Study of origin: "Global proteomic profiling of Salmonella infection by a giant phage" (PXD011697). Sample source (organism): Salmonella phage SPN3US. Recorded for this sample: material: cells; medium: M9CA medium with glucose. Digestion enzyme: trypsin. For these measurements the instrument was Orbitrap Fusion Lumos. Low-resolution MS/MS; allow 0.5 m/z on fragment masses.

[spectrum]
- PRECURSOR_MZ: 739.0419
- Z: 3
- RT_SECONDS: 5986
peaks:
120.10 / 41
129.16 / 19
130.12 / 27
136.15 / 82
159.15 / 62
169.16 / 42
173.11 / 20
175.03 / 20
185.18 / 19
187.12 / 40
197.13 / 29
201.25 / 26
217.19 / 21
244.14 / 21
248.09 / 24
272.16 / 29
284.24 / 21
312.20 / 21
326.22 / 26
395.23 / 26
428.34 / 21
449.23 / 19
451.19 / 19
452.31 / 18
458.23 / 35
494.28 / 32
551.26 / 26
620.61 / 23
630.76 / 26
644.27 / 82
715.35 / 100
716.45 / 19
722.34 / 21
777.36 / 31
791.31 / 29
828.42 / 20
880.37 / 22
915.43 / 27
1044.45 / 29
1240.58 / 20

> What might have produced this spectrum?
1) SVFDVNEIAPVESLAGEWPR [99%]

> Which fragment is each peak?
175.03 → y1
272.16 → y2
458.23 → y3
644.27 → y5
715.35 → y6
828.42 → y7
915.43 → y8
1044.45 → y9
1240.58 → y11
620.61 → y11^2
777.36 → y14^2
187.12 → b2
449.23 → b4
791.31 → b7
169.16 → b2-18
120.10 → immonium F
159.15 → immonium W
716.45 → y6 M+1

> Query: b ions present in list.
b2, b4 and b7.

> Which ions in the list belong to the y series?
y1, y2, y3, y5, y6, y7, y8, y9, y11 and y14.

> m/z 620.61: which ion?
Ion y11^2 is the peak at m/z 620.61: the last 11 residues (PVESLAGEWPR), charge 2+.